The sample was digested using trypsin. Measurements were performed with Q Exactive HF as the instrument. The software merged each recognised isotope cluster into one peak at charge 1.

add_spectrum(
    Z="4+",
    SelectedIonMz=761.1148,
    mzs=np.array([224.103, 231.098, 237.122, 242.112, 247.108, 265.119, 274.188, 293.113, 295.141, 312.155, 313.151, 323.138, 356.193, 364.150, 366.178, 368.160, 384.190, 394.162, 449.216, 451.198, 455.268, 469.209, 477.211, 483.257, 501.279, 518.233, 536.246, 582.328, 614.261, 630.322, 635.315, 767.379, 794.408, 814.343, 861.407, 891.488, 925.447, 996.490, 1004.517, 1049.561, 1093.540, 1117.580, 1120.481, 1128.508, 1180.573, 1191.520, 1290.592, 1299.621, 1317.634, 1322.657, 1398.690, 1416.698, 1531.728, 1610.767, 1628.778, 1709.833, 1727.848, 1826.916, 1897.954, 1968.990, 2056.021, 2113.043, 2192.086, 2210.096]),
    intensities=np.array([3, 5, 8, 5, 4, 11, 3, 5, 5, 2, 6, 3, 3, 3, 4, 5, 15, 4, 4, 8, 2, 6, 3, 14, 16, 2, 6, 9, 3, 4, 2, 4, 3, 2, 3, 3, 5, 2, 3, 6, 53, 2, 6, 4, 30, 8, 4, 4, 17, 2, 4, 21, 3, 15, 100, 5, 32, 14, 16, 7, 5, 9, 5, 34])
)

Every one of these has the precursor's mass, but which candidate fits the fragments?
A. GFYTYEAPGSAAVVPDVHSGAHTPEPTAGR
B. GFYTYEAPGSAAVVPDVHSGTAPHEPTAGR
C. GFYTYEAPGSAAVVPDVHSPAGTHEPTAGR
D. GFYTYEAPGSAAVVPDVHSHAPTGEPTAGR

C
The b and y ions that match come to 17 for A, 19 for B, 21 for C and 17 for D.

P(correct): 99%
Peak assignments:
- y(16), 1628.78
- y(11), 1093.54
- y(23), 2210.10
- y(17), 1727.85
- y(12), 1180.57
- y(14), 1416.70
- y(13), 1317.63
- y(5), 501.28
- y(19), 1897.95
- y(16)-18, 1610.77
- y(7)^2+, 384.19
- y(18), 1826.92
- internal PGSAAV, 483.26
- internal YT, 265.12
- y(22), 2113.04
- b(4)-18, 451.20
- internal YT-28, 237.12
- y(20), 1968.99
- internal APGS, 313.15
- internal PDVHS, 536.25
- b(4), 469.21
- y(17)-18, 1709.83
- internal PGS, 242.11
- b(3), 368.16
- internal YE, 293.11
- y(21), 2056.02
- y(9), 925.45
- y(23)-18, 2192.09
- internal TYE, 394.16
- y(14)-18, 1398.69
- internal PDVH, 449.22
- y(13)-18, 1299.62
- y(6), 630.32
- y(7), 767.38
- internal YT-18, 247.11
- b(5)-18, 614.26
- internal YEA, 364.15
- y(15), 1531.73
- internal PGS-18, 224.10
- b(7)-18, 814.34
- y(10), 996.49
- internal VPD, 312.16